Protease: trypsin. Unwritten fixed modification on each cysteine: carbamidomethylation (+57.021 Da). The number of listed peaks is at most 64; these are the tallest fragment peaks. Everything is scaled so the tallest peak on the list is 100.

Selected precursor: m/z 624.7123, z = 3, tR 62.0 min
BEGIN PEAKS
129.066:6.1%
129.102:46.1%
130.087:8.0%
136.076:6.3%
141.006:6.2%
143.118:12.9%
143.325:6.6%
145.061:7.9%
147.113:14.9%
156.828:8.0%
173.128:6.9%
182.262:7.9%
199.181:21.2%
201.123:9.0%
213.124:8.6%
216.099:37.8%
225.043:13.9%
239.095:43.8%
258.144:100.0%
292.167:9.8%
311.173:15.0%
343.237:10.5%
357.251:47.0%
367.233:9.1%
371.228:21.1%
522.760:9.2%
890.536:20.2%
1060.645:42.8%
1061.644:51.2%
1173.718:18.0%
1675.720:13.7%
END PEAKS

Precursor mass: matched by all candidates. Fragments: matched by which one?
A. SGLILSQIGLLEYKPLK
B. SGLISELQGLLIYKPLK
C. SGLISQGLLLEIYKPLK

Selected: A, SGLILSQIGLLEYKPLK. Matched b and y ions per candidate: 8 for A, 5 for B and 6 for C.

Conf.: firm
Fragment assignments:
129.102: y1-H2O
130.087: y1-NH3
136.076: immonium Y
145.061: b2
147.113: y1
173.128: internal-LS-CO
201.123: internal-LS
216.099: internal-SQ
258.144: b3
292.167: internal-YK
343.237: a4
357.251: y3
371.228: b4
890.536: y7
1060.645: y9
1061.644: y9 M+1
1173.718: y10